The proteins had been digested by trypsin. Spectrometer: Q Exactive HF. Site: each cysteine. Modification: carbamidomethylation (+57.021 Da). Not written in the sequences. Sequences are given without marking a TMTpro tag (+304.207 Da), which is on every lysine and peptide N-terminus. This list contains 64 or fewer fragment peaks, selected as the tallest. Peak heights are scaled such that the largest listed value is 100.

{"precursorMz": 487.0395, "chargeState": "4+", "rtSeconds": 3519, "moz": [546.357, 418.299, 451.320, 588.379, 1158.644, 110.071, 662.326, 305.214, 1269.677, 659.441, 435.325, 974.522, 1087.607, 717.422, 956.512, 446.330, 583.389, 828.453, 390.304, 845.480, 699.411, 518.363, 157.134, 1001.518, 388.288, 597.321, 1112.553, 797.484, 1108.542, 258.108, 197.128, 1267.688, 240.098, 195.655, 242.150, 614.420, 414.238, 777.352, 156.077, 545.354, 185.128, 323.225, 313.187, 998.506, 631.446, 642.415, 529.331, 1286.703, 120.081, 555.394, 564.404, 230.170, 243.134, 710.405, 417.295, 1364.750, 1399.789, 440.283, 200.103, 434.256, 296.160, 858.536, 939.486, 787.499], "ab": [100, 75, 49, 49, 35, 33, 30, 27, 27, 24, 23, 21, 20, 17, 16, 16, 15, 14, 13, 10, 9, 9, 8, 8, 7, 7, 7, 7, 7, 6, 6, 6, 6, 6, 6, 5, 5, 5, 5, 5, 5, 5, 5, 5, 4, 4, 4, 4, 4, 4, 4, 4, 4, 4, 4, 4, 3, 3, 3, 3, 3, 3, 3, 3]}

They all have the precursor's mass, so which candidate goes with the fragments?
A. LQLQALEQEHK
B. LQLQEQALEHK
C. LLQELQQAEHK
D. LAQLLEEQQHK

The answer is A, LQLQALEQEHK. Matched b and y fragment ions: 14 for A, 10 for B, 6 for C and 3 for D.

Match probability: 99%
Peaks accounted for: imm(H) (110.071); AL-CO internal (157.134); AL internal (185.128); QA internal (200.103); EQ-H2O internal (240.098); QL internal (242.150); LE internal (243.134); EQ internal (258.108); cleaved tag (305.214); LQA internal (313.187); a1+ (390.304); y4-H2O++ (414.238); b1+ (418.299); y1+ (451.320); a2+ (518.363); b2-NH3+ (529.331); b2+ (546.357); y2+ (588.379); a3+ (631.446); b3-NH3+ (642.415); b3+ (659.441); y3-H2O+ (699.411); y3+ (717.422); b4+ (787.499); y4-NH3+ (828.453); y4+ (845.480); b5+ (858.536); y5-H2O+ (956.512); y5+ (974.522); y6+ (1087.607); y7+ (1158.644); y8-NH3+ (1269.677); y8+ (1286.703); y9+ (1399.789)